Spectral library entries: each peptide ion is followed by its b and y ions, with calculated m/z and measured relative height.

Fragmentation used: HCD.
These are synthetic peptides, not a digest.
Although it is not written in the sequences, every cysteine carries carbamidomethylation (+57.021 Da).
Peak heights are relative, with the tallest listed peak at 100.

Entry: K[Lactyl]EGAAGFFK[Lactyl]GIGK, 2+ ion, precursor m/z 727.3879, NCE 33
Peak: 147.113 / 92 [y1]
Peak: 204.134 / 44 [y2]
Peak: 317.218 / 10 [y3]
Peak: 330.166 / 46 [b2]
Peak: 374.240 / 59 [y4]
Peak: 387.187 / 54 [b3]
Peak: 458.225 / 17 [b4]
Peak: 529.262 / 7 [b5]
Peak: 574.356 / 31 [y5]
Peak: 721.424 / 24 [y6]
Peak: 868.493 / 10 [y7]
Peak: 925.514 / 48 [y8]
Peak: 996.551 / 54 [y9]
Peak: 1067.588 / 12 [y10]
Peak: 1124.610 / 100 [y11]
Peak: 1253.652 / 26 [y12]

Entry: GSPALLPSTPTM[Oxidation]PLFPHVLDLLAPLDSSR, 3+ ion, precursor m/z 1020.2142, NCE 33
Peak: 175.119 / 15 [y1]
Peak: 242.114 / 10 [b3]
Peak: 313.151 / 41 [b4]
Peak: 349.183 / 32 [y3]
Peak: 426.235 / 72 [b5]
Peak: 464.210 / 5 [y4]
Peak: 539.319 / 23 [b6]
Peak: 674.347 / 50 [y6]
Peak: 745.384 / 30 [y7]
Peak: 766.925 / 9 [y14++]
Peak: 858.468 / 15 [y8]
Peak: 945.528 / 16 [y17++]
Peak: 971.552 / 38 [y9]
Peak: 1086.579 / 44 [y10]
Peak: 1118.096 / 16 [y20++]
Peak: 1168.620 / 10 [y21++]
Peak: 1199.663 / 29 [y11]
Peak: 1260.662 / 37 [y23++]
Peak: 1298.731 / 13 [y12]
Peak: 1435.790 / 9 [y13]
Peak: 1532.843 / 100 [y14]
Peak: 1679.911 / 16 [y15]
Peak: 1890.048 / 28 [y17]

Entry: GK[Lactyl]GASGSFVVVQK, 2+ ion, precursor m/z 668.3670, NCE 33
Peak: 147.113 / 28 [y1]
Peak: 258.145 / 100 [b2]
Peak: 275.171 / 29 [y2]
Peak: 315.166 / 59 [b3]
Peak: 374.240 / 40 [y3]
Peak: 386.203 / 7 [b4]
Peak: 473.235 / 4 [b5]
Peak: 473.308 / 34 [y4]
Peak: 530.257 / 1 [b6]
Peak: 572.377 / 9 [y5]
Peak: 719.445 / 8 [y6]
Peak: 806.477 / 8 [y7]
Peak: 863.426 / 2 [b9]
Peak: 863.499 / 19 [y8]
Peak: 950.531 / 43 [y9]
Peak: 962.494 / 2 [b10]
Peak: 1021.568 / 13 [y10]
Peak: 1061.563 / 11 [b11]
Peak: 1078.589 / 86 [y11]
Peak: 1189.621 / 5 [b12]

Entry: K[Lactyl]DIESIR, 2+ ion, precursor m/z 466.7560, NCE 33
Peak: 175.119 / 25 [y1]
Peak: 288.203 / 7 [y2]
Peak: 316.150 / 41 [b2]
Peak: 375.235 / 35 [y3]
Peak: 429.234 / 11 [b3]
Peak: 504.278 / 49 [y4]
Peak: 558.277 / 1 [b4]
Peak: 617.362 / 91 [y5]
Peak: 732.389 / 100 [y6]

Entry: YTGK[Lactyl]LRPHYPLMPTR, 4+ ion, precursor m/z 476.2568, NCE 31
Peak: 175.119 / 48 [y1]
Peak: 187.113 / 22 [y3++]
Peak: 265.118 / 12 [b2]
Peak: 276.167 / 13 [y2]
Peak: 342.522 / 3 [b8+++]
Peak: 357.702 / 45 [y6++]
Peak: 373.219 / 100 [y3]
Peak: 396.224 / 3 [b6++]
Peak: 396.877 / 1 [b9+++]
Peak: 429.228 / 1 [b10+++]
Peak: 439.234 / 10 [y7++]
Peak: 504.260 / 57 [y4]
Peak: 507.763 / 1 [y8++]
Peak: 513.280 / 50 [b8++]
Peak: 522.256 / 2 [b4]
Peak: 546.636 / 6 [y13+++]
Peak: 556.289 / 1 [y9++]
Peak: 580.319 / 15 [y14+++]
Peak: 594.812 / 24 [b9++]
Peak: 617.344 / 22 [y5]
Peak: 634.340 / 6 [y10++]
Peak: 635.340 / 6 [b5]
Peak: 643.338 / 15 [b10++]
Peak: 690.882 / 8 [y11++]
Peak: 699.880 / 15 [b11++]
Peak: 714.397 / 76 [y6]
Peak: 765.400 / 4 [b12++]
Peak: 790.940 / 1 [y12++]
Peak: 791.441 / 8 [b6]
Peak: 819.451 / 2 [y13++]
Peak: 877.460 / 2 [y7]
Peak: 888.494 / 1 [b7]
Peak: 1014.519 / 1 [y8]
Peak: 1025.553 / 13 [b8]
Peak: 1188.616 / 2 [b9]

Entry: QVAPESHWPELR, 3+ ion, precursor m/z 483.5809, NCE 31
Peak: 175.119 / 100 [y1]
Peak: 228.134 / 6 [b2]
Peak: 257.653 / 2 [y4++]
Peak: 288.203 / 42 [y2]
Peak: 299.171 / 9 [b3]
Peak: 417.246 / 4 [y3]
Peak: 514.298 / 45 [y4]
Peak: 527.259 / 10 [y8++]
Peak: 575.786 / 22 [y9++]
Peak: 581.270 / 1 [b10++]
Peak: 611.304 / 15 [y10++]
Peak: 612.299 / 1 [b6]
Peak: 660.838 / 2 [y11++]
Peak: 700.378 / 16 [y5]
Peak: 837.437 / 4 [y6]
Peak: 1053.511 / 1 [y8]
Peak: 1150.564 / 2 [y9]

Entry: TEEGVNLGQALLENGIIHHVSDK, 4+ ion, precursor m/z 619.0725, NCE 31
Peak: 147.113 / 39 [y1]
Peak: 175.090 / 4 [y3++]
Peak: 231.098 / 61 [b2]
Peak: 262.140 / 18 [y2]
Peak: 349.172 / 35 [y3]
Peak: 360.140 / 18 [b3]
Peak: 361.683 / 3 [y6++]
Peak: 417.162 / 14 [b4]
Peak: 418.225 / 12 [y7++]
Peak: 448.240 / 20 [y4]
Peak: 492.272 / 4 [y13+++]
Peak: 503.277 / 12 [y9++]
Peak: 516.230 / 20 [b5]
Peak: 560.299 / 26 [y10++]
Peak: 585.299 / 42 [y5]
Peak: 624.820 / 44 [y11++]
Peak: 630.273 / 64 [b6]
Peak: 681.362 / 100 [y12++]
Peak: 686.376 / 1 [y19+++]
Peak: 722.358 / 30 [y6]
Peak: 737.904 / 39 [y13++]
Peak: 743.357 / 20 [b7]
Peak: 748.397 / 1 [y21+++]
Peak: 773.423 / 35 [y14++]
Peak: 776.392 / 1 [b22+++]
Peak: 791.412 / 18 [y22+++]
Peak: 800.378 / 7 [b8]
Peak: 835.442 / 33 [y7]
Peak: 837.452 / 15 [y15++]
Peak: 865.963 / 17 [y16++]
Peak: 922.505 / 15 [y17++]
Peak: 928.437 / 10 [b9]
Peak: 948.526 / 9 [y8]
Peak: 979.526 / 9 [y18++]
Peak: 999.474 / 18 [b10]
Peak: 1005.548 / 16 [y9]
Peak: 1106.572 / 1 [b21++]
Peak: 1119.591 / 22 [y10]
Peak: 1248.633 / 19 [y11]
Peak: 1361.717 / 6 [y12]
Peak: 1474.801 / 1 [y13]
Peak: 1545.838 / 1 [y14]

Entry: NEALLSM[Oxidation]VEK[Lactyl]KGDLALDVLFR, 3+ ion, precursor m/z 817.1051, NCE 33
Peak: 175.119 / 22 [y1]
Peak: 244.093 / 12 [b2]
Peak: 315.130 / 4 [b3]
Peak: 325.187 / 3 [y5++]
Peak: 428.214 / 100 [b4]
Peak: 541.298 / 35 [b5]
Peak: 762.451 / 40 [y6]
Peak: 833.488 / 68 [y7]
Peak: 946.572 / 30 [y8]